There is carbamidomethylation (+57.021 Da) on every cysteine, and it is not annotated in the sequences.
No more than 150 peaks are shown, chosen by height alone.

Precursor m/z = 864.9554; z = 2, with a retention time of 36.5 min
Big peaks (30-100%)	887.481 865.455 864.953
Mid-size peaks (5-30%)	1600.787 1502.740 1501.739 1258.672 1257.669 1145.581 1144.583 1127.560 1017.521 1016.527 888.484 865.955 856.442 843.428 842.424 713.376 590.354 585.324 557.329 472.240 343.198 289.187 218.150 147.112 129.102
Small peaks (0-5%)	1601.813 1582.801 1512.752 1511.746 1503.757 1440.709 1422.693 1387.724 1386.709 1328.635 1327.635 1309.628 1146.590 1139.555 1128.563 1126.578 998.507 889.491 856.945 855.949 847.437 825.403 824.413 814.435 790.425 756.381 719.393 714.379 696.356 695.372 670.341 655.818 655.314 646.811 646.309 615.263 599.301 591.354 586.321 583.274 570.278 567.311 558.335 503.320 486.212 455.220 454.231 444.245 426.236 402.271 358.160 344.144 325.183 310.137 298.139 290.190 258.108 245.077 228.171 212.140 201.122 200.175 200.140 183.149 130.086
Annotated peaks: 129.102 -> y1-H2O+, 130.086 -> y1-NH3+, 147.112 -> y1+, 200.140 -> y2-H2O+, 200.175 -> a2+, 201.122 -> y2-NH3+, 218.150 -> y2+, 228.171 -> b2+, 245.077 -> int(DE), 258.108 -> int(QE), 289.187 -> y3+, 290.190 -> y3+ isotope, 298.139 -> int(EPA), 325.183 -> b3-H2O+, 343.198 -> b3+, 344.144 -> int(VDE), 358.160 -> int(DEI), 402.271 -> y4+, 444.245 -> y9++, 454.231 -> b4-H2O+, 472.240 -> b4+, 503.320 -> y5+, 557.329 -> a5+, 558.335 -> a5+ isotope, 567.311 -> b5-H2O+, 570.278 -> b10++, 585.324 -> b5+, 590.354 -> y6+, 591.354 -> y6+ isotope, 599.301 -> int(PAESTL), 655.314 -> b12-H2O++, 655.818 -> b12-H2O++ isotope, 695.372 -> b6-H2O+, 696.356 -> b6-NH3+, 713.376 -> b6+, 714.379 -> b6+ isotope, 719.393 -> y7+, 756.381 -> b14++, 790.425 -> y8+, 814.435 -> a7+, 824.413 -> b7-H2O+, 825.403 -> b7-NH3+, 842.424 -> b7+, 843.428 -> b7+ isotope, 855.949 -> parent-H2O++, 856.442 -> parent-NH3++, 856.945 -> parent-NH3++ isotope, 864.953 -> parent++, 865.455 -> parent++ isotope, 865.955 -> parent++ 2nd isotope, 887.481 -> y9+, 888.484 -> y9+ isotope, 889.491 -> y9+ 2nd isotope, 998.507 -> y10-H2O+, 1016.527 -> y10+, 1126.578 -> y11-H2O+, 1127.560 -> y11-NH3+, 1128.563 -> y11-NH3+ isotope, 1139.555 -> b10+, 1144.583 -> y11+, 1145.581 -> y11+ isotope, 1146.590 -> y11+ 2nd isotope, 1257.669 -> y12+, 1258.672 -> y12+ isotope, 1309.628 -> b12-H2O+, 1327.635 -> b12+, 1328.635 -> b12+ isotope, 1386.709 -> y13+, 1387.724 -> y13+ isotope, 1440.709 -> b13+, 1501.739 -> y14+, 1502.740 -> y14+ isotope, 1511.746 -> b14+, 1512.752 -> b14+ isotope, 1582.801 -> b15+
Best match: KVDEIQEPAESTLAAK
Conf.: 0.99
Modified residues: none; Precursor mass error: +1.2 ppm; Intensity explained: 94%; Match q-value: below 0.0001; Protein: Uncharacterized protein (A0A7M7IMA8); Protein positions: 146-161; Taxon: Nasonia vitripennis; Precursor neutral mass: 1727.896 Da; Residues whose order the peaks leave open: K1-V2

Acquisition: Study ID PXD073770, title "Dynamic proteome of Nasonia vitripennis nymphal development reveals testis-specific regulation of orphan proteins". Species: Nasonia vitripennis. The sample was digested using trypsin. For these measurements the instrument was Q Exactive HF.